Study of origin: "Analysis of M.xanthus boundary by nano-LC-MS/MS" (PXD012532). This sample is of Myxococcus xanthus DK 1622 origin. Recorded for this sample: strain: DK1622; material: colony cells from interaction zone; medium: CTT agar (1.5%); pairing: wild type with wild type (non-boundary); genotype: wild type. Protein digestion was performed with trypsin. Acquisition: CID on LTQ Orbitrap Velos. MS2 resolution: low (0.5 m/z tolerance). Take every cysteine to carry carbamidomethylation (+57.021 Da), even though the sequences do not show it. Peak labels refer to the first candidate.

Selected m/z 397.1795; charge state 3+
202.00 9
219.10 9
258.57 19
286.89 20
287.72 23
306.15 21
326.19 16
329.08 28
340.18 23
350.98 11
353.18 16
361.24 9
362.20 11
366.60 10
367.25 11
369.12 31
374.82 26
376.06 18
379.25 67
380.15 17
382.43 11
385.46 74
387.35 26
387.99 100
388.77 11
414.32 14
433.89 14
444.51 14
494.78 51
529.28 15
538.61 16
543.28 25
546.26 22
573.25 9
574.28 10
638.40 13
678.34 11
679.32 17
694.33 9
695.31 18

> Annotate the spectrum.
306.15 y2 +MR | 444.51 y7++ | 494.78 y8++ +T | 538.61 y9++ +S | 202.00 b2 +NS | 385.46 b7++

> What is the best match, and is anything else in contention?
NSTSEHIDMR [strong, 95%]

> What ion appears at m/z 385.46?
At m/z 385.46 the ion is b7++, which denotes the first 7 residues (NSTSEHI), charge 2+.

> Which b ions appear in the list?
b2 and b7.

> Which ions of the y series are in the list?
y2, y7, y8 and y9.

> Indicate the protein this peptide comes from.
Penicillin-binding protein activator LpoB (MXAN_5684, Q1D0K1), residues 84 to 93.